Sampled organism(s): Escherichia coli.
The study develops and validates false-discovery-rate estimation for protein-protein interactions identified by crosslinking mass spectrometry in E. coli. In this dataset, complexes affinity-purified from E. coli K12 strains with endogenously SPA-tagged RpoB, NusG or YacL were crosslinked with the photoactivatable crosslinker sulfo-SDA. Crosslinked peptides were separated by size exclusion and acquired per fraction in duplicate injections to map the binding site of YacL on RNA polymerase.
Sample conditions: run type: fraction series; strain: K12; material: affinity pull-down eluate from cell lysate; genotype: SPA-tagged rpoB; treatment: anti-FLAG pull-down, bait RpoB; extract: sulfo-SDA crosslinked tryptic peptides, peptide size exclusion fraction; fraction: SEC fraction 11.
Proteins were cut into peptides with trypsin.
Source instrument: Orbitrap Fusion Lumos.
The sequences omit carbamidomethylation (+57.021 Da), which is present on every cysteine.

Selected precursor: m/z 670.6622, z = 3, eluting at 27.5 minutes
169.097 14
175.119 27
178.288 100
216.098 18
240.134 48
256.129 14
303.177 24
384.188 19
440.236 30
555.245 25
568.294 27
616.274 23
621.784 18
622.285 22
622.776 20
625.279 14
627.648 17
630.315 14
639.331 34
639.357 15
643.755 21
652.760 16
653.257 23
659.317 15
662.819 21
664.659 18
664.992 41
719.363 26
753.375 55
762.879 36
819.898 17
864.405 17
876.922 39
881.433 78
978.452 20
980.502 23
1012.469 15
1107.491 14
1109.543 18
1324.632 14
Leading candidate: EKNNSLSQEVQNAQHQR (0.99)
Modified residues: none | Theoretical neutral mass: 2008.9675 Da | Share of listed intensity explained: 61% | Backbone bonds with an ion: 15 of 16 | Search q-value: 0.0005 | Species: Escherichia coli | Residues the ladder does not order: S7-Q8
Identified fragments:
| m/z | ion |
|---|---|
| 881.433 | y7 |
| 753.375 | y6 |
| 240.134 | b2-18 |
| 664.992 | parent-17^3 |
| 876.922 | y15^2 |
| 762.879 | y13^2 |
| 639.331 | y5 |
| 440.236 | y3 |
| 175.119 | y1 |
| 568.294 | y4 |
| 719.363 | y12^2 |
| 303.177 | y2 |
| 980.502 | y8 |
| 662.819 | y11^2 |
| 216.098 | int SQ |
| 1109.543 | y9 |
| 664.659 | parent-18^3 |
| 864.405 | y7-17 |
| 627.648 | y16^3 |
| 819.898 | y14^2 |
| 1012.469 | b9-18 |
| 1324.632 | y11 |